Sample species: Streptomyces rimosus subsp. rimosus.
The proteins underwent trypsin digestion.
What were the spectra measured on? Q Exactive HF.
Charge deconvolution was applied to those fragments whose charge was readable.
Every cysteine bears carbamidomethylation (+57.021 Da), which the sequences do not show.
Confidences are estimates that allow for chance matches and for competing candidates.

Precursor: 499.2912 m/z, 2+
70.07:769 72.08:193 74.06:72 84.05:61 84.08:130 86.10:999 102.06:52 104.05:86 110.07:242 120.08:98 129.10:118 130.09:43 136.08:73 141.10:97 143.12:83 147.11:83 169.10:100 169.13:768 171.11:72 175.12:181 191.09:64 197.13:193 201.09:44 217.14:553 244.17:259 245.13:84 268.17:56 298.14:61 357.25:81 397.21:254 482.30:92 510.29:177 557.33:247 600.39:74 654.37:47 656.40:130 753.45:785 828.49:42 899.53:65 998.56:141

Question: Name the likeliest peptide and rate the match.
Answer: IMPVAELPK
ID confidence: 0.99

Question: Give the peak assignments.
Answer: 70.07 -> P immonium, 72.08 -> V immonium, 84.05 -> E-H2O immonium, 84.08 -> K-NH3 immonium, 86.10 -> L/I immonium, 102.06 -> E immonium, 104.05 -> M immonium, 129.10 -> y1-H2O, 130.09 -> y1-NH3, 143.12 -> internal VA-CO, 147.11 -> y1, 169.13 -> internal PV-CO, 171.11 -> internal VA, 197.13 -> internal PV, 201.09 -> internal AE, 217.14 -> a2, 244.17 -> y2, 245.13 -> b2, 268.17 -> internal PVA, 357.25 -> y3, 397.21 -> internal PVAE, 510.29 -> internal PVAEL, 557.33 -> y5, 656.40 -> y6, 753.45 -> y7